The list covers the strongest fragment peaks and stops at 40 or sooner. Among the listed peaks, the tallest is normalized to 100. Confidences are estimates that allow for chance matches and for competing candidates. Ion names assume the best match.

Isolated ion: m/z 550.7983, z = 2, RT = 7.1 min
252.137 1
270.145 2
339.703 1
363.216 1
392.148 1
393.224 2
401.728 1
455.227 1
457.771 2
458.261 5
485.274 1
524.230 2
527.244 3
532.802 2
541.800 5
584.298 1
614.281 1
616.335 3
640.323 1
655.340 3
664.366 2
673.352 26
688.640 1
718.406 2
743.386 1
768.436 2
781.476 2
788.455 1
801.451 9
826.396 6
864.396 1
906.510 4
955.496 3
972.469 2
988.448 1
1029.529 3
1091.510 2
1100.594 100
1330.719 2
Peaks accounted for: 616.335 is y5, 673.352 is y6 +G, 801.451 is y7 +K, 457.771 is y8^2 +I, 485.274 is b5, 826.396 is b8 +PED, 655.340 is y6-H2O, 541.800 is parent-H2O^2, 1100.594 is parent
Candidates, best first:
- ADIKGPEDKK: 0.99
Elemental formula: C47H81N13O17; Monoisotopic mass: 1099.5873 Da; Mass error: -4.8 ppm; Share of listed intensity explained: 74%; Backbone bonds with an ion: 5 of 9; Protein: ATP synthase F(1) complex subunit gamma, mitochondrial (ATP5F1C, P36542)

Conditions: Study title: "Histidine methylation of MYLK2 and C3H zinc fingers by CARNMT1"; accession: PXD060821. Species in the dataset: Caenorhabditis elegans and Homo sapiens. Sample details: strain: Flp-In T-REx 293 (HEK293-derived). Protease for the digest: trypsin. MS instrument: timsTOF Pro.